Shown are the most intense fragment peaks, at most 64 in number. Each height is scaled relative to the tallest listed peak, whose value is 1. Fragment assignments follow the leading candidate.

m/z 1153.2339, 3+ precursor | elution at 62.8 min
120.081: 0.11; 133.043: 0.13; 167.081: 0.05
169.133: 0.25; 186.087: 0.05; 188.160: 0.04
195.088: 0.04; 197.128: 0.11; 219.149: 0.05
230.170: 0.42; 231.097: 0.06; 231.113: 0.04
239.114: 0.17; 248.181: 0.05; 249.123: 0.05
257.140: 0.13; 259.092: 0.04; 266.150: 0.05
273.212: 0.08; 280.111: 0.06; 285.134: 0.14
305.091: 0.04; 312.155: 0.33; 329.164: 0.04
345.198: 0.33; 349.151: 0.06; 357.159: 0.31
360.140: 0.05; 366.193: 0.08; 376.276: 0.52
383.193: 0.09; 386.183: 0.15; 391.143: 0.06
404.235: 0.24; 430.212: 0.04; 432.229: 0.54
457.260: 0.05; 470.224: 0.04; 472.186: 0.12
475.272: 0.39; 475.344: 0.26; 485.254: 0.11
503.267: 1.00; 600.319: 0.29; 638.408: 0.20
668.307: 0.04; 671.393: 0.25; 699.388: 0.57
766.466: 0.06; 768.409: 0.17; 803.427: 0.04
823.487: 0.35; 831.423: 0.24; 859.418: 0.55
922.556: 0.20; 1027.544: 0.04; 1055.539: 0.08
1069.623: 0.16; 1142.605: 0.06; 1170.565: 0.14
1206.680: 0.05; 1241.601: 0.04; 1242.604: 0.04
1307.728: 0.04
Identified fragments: 376.276 y1 +K(+229.16) | 475.344 y2 +V | 638.408 y3 +Y | 766.466 y4 +Q | 823.487 y5 +G | 922.556 y6 +V | 1069.623 y7 +F | 1206.680 y8 +H | 1307.728 y9 +T | 345.198 b1 +(+229.16)-D | 432.229 b2 +S | 503.267 b3 +A | 600.319 b4 +P | 699.388 b5 +V | 859.418 b6 +C(+57.02) | 1055.539 b8 +PV | 1170.565 b9 +D | 1241.601 b10 +A | 1242.604 y20-H2O++ | 485.254 b3-H2O | 404.235 a2 | 475.272 a3 | 671.393 a5 | 831.423 a6 | 1027.544 a8 | 169.133 internal-PV-CO | 186.087 internal-GQ | 197.128 internal-PV | 231.097 internal-TE | 231.113 internal-FT-H2O | 239.114 internal-TH | 249.123 internal-FT | 257.140 internal-HF-CO | 259.092 internal-EE | 285.134 internal-HF | 305.091 internal-SGC(+57.02) | 312.155 internal-PVD | 349.151 internal-GQY | 357.159 internal-PVC(+57.02) | 360.140 internal-TEE | 383.193 internal-PVDA | 386.183 internal-THF | 470.224 internal-PVDAS | 472.186 internal-C(+57.02)PVD | 668.307 internal-PVC(+57.02)PVD | 120.081 immonium F | 133.043 immonium C(cam) | 230.170 intact tag
Proposed sequence: (+229.16)-DSAPVC(+57.02)PVDASGC(+57.02)FTEEVTHFVGQYVK(+229.16)
Match probability: 0.99
Modifications: a TMT 6/10/11-plex tag on the N-terminus, carbamidomethylation on C6, carbamidomethylation on C13 and a TMT 6/10/11-plex tag on K27
Molecular formula: C147[13C]8H235N35[15N]2O48S2
Mass error: +1.8 ppm
Backbone bonds with an ion: 18 of 26
From protein: Isoleucine--tRNA ligase, cytoplasmic (Iars1, F1LS86)
Location: 345-371

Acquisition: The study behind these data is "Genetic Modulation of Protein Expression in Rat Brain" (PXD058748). Material from Rattus norvegicus was analysed. The sample: material: whole brain. Enzyme used for proteolysis: trypsin. Mass spectrometer Orbitrap Fusion, fragmentation HCD.